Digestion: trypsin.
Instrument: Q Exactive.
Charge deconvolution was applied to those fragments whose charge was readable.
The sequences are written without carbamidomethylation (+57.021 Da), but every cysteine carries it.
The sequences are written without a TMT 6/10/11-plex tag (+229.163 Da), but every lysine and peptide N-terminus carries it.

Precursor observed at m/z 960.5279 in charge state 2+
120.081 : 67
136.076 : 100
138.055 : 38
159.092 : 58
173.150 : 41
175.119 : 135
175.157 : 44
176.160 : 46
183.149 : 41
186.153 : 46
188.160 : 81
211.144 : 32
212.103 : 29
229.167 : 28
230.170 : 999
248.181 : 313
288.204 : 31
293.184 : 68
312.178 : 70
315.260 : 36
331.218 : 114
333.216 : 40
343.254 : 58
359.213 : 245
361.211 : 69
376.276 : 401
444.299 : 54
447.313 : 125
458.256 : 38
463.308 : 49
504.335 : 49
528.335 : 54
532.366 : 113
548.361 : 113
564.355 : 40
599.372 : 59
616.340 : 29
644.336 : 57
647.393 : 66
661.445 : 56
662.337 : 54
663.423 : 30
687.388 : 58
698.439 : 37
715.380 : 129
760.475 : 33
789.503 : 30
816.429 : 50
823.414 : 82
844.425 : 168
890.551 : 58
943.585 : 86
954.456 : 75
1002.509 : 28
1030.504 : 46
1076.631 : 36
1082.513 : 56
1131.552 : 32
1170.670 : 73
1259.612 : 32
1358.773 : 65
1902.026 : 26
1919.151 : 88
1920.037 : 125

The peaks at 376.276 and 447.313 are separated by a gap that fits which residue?
Delta = 71.037; match: alanine (A) (residue mass 71.037).

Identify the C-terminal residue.
That is lysine (K).

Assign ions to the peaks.
y1 (376.276); y2 (447.313); y3 (548.361); y4 (661.445); y5 (789.503); y6 (890.551); y7 (1076.631); b1 (359.213); b4 (715.380); b5 (844.425); b6 (1030.504); b7 (1131.552); b8 (1259.612); a1 (331.218); a2 (444.299); a4 (687.388); a5 (816.429); a6 (1002.509); precursor (1920.037); imm W (159.092); intact tag (230.170)

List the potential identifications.
#1 EINEEWTQITAK, probability 99%

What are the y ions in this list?
y1, y2, y3, y4, y5, y6 and y7.

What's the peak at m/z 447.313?
The peak at m/z 447.313 belongs to y2, i.e. the last 2 residues (AK), charge 1+.

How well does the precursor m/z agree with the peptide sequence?
Taking 960.5276 as the calculated m/z, the error equals +0.3 ppm.